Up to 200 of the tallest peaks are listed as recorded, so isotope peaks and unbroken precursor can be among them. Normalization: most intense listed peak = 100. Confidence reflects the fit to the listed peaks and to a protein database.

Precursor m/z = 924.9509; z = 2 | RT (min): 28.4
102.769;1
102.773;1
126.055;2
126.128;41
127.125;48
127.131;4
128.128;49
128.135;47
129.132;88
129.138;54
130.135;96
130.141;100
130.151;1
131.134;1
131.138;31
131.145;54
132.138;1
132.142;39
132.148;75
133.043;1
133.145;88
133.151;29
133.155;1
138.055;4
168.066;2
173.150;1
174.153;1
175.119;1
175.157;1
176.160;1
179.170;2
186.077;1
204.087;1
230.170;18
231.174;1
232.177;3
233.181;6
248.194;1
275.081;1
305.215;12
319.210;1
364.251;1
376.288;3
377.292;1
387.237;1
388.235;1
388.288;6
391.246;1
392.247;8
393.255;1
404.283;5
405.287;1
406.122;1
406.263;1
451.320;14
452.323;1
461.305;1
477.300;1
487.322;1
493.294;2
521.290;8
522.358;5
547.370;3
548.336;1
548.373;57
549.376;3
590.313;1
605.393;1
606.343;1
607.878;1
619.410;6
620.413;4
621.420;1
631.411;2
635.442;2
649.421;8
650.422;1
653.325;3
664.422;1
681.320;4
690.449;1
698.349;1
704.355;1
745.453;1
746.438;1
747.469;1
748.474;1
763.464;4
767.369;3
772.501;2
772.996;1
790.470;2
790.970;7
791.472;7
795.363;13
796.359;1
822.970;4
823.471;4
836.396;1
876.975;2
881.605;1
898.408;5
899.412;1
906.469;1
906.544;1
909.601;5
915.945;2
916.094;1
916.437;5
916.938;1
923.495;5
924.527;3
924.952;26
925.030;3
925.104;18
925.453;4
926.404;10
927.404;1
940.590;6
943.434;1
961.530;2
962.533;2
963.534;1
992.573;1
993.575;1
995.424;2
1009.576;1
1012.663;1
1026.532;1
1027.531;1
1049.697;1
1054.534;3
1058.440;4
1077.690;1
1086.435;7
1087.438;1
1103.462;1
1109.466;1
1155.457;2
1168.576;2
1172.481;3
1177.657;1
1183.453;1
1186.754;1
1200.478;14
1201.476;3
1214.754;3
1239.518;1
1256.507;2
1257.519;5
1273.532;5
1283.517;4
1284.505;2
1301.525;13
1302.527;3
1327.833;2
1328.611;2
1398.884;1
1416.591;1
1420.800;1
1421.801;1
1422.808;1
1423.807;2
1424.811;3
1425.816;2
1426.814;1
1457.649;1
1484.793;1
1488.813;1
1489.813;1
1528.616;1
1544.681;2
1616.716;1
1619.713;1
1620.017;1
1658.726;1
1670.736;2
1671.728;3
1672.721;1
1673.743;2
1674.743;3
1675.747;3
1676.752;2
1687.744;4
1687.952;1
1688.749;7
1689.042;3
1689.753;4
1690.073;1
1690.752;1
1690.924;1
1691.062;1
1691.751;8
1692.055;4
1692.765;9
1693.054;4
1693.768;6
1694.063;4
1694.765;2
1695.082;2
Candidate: [TMTpro]-SEC[Carbamidomethyl]NMC[Carbamidomethyl]NTPK[TMTpro] (almost certain)
Chemical formula: C62[13C]14H127N17[15N]4O25S3 | Share of listed intensity explained: 77% | Bonds covered: 8 of 9 | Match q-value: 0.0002 | Protein: Zinc finger Ran-binding domain-containing protein 2 (ZRANB2, O95218) | Stretches of unproven order: M5-C6
Fragment matches: 126.13: reporter, 127.13: reporter, 127.13: reporter, 128.13: reporter, 128.14: reporter, 129.13: reporter, 129.14: reporter, 130.14: reporter, 130.14: reporter, 131.13: reporter, 131.14: reporter, 131.15: reporter, 132.14: reporter, 132.14: reporter, 132.15: reporter, 133.04: immonium C(cam), 133.15: reporter, 133.15: reporter, 133.16: reporter, 275.08: int(C[Carbamidomethyl]N), 305.22: tag ion, 364.25: a(1), 392.25: b(1), 406.12: int(C[Carbamidomethyl]NM), 451.32: y(1), 452.32: y(1) 13C, 493.29: a(2), 521.29: b(2), 548.37: y(2), 549.38: y(2) 13C, 631.41: y(3)-H2O, 649.42: y(3), 650.42: y(3) 13C, 653.33: a(3), 681.32: b(3), 745.45: y(4)-H2O, 746.44: y(4)-NH3, 763.46: y(4), 767.37: a(4), 795.36: b(4), 796.36: b(4) 13C, 906.47: y(5)-NH3, 915.95: prec-H2O++, 916.44: prec-NH3++, 916.94: prec-NH3++ 13C, 924.95: prec++, 925.45: prec++ 13C, 1054.53: y(6), 1058.44: a(6), 1086.44: b(6), 1087.44: b(6) 13C, 1168.58: y(7), 1172.48: a(7), 1183.45: b(7)-NH3, 1200.48: b(7), 1201.48: b(7) 13C, 1273.53: a(8), 1283.52: b(8)-H2O, 1284.51: b(8)-NH3, 1301.53: b(8), 1302.53: b(8) 13C, 1328.61: y(8), 1457.65: y(9)

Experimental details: Cells lysed in strong lysis buffer, trypsin digestion, TMT labelling, glycopeptide enrichment with phenylboronic acid beads (glyco proteome), off-line pre-fractionation, nano-LC-MS/MS on Orbitrap (Q Exactive Plus / Exploris 480). Cleavage enzyme: trypsin. Note that fragmentation was by HCD.